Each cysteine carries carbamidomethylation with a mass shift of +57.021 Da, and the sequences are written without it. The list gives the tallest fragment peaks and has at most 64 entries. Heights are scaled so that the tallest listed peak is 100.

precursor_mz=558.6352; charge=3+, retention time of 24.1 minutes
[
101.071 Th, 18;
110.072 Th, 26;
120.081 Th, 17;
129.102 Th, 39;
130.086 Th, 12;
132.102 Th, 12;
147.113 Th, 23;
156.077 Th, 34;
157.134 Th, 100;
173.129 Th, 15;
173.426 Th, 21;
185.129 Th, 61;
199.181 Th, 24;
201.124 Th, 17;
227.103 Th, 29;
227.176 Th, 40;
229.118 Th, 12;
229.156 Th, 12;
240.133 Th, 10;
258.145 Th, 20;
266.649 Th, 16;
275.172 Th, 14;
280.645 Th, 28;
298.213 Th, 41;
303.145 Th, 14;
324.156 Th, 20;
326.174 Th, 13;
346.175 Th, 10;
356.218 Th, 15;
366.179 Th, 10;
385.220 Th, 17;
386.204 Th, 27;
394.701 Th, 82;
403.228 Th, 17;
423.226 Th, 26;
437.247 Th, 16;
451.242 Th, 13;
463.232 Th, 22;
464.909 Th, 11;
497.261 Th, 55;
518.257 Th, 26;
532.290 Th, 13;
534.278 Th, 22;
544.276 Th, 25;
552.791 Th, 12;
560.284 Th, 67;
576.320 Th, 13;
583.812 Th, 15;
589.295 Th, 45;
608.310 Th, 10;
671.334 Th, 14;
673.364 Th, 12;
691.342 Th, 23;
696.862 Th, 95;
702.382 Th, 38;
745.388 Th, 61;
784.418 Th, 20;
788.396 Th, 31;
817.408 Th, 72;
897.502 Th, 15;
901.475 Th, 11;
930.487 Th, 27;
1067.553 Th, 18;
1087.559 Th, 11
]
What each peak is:
101.071: imm. Q
110.072: imm. H
129.102: y1-H2O
130.086: y1-NH3
147.113: y1
157.134: a2
185.129: b2
201.124: internal EV-CO
227.103: internal PE
229.118: internal EV
258.145: y2-NH3
275.172: y2
324.156: internal PPE
326.174: internal PEV
366.179: internal EVH
385.220: y3-H2O
386.204: y3-NH3
403.228: y3
423.226: internal PPEV
463.232: internal PEVH
464.909: y12³⁺
497.261: y13³⁺
518.257: y4
534.278: y9²⁺
560.284: internal PPEVH
583.812: y10²⁺
589.295: y5
673.364: internal PPEVHI
691.342: internal PEVHID
696.862: y12²⁺
702.382: y6
745.388: y13²⁺
817.408: y7
930.487: y8
1067.553: y9
First choice: LAPPEVHIDIADQQK
Certainty: 99%
Modifications: none; Cleavages seen: 12 of 14; Precursor neutral mass: 1672.884 Da; Order not fixed by the main ion series: L1-A2, P4-E5

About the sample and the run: Material from Arabidopsis thaliana was analysed. Conditions of this sample: strain: T87 cell line; material: cultured cells; genotype: stably expressing 3xFLAG-10xHis-NRPE1 and GFP; extract: anti-FLAG affinity purified Pol V complex; medium: JPL3 medium. The digesting enzyme was trypsin. For these measurements the instrument was Q Exactive and fragmentation was done by HCD.